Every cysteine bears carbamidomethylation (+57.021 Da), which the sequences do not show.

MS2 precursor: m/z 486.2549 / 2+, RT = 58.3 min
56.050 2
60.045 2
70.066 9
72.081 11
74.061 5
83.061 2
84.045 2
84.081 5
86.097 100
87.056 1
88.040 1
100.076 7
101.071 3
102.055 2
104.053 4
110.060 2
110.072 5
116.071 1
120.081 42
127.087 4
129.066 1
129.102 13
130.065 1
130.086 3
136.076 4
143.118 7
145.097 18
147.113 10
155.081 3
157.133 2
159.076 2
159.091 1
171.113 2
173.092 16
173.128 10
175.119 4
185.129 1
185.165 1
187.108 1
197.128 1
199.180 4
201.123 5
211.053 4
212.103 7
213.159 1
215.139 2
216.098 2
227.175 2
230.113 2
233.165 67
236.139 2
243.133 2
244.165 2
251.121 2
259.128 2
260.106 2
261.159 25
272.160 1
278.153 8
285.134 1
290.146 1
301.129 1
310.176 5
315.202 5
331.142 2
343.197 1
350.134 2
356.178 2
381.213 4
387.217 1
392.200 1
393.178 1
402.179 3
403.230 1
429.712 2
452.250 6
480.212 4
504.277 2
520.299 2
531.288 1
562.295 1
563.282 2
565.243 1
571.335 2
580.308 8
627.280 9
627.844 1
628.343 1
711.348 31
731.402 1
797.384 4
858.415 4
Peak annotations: 86.097 immonium L/I; 233.165 a2; 120.081 immonium F; 711.348 y6; 261.159 b2; 129.102 y1-H2O; 147.113 y1; 580.308 y5; 452.250 y4; 310.176 y2; 84.081 immonium K-NH3; 381.213 y3; 858.415 y7; 104.053 immonium M; 136.076 immonium Y; 130.086 y1-NH3; 101.071 immonium Q; 402.179 internal MQAA; 331.142 internal MQA; 84.045 immonium Q-NH3; 260.106 internal MQ; 563.282 y5-NH3; 356.178 y6++; 429.712 y7++; 392.200 b3
Best candidate: LFMQAAYK
Conf.: very high, 99%
Competing matches: none
Calculated monoisotopic mass: 970.4946 Da | Precursor mass error: +0.6 ppm | Bonds covered: 7 of 7 | Species: Cryptococcus neoformans | Measured neutral mass: 970.495 Da

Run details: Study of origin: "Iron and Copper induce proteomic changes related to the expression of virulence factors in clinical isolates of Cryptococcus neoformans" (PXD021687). In terms of species, the sample is from Cryptococcus neoformans VNI. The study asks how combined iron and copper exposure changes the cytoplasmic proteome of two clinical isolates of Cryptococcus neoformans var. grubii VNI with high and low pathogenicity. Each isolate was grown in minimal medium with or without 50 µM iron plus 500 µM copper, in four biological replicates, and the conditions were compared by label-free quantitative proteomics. The peptides result from digestion with trypsin. The mass spectrometer was Q Exactive HF.